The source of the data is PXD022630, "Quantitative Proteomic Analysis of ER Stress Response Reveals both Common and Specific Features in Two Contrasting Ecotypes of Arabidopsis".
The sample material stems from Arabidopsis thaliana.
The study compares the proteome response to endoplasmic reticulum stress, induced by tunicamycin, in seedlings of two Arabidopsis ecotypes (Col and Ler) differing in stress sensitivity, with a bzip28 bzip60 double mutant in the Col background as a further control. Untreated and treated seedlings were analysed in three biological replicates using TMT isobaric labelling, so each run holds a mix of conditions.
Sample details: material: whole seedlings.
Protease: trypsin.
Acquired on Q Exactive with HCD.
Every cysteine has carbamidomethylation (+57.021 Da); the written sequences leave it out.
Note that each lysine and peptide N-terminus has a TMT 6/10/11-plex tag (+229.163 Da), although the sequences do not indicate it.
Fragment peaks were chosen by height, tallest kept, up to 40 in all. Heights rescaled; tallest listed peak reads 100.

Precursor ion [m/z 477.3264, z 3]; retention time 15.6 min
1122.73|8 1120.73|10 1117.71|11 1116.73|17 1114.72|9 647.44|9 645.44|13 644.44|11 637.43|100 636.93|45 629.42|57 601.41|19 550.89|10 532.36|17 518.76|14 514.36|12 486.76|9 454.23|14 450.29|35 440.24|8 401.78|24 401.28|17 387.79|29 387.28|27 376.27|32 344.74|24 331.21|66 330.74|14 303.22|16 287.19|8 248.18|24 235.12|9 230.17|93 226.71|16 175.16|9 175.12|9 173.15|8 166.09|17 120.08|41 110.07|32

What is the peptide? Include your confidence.
TKLPGVK, confident

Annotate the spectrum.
{"y1 +K": 376.27, "y3 +GV": 532.36, "y4 +P": 629.42, "b1 +T": 331.21, "b2^2 +K": 344.74, "b3^2 +L": 401.28, "y3-H2O": 514.36, "a1": 303.22, "whole tag": 230.17}

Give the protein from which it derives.
Persulfide dioxygenase ETHE1 homolog, mitochondrial (GLY3, Q9C8L4), residues 124 to 130; number of other genes with the same peptide: 3.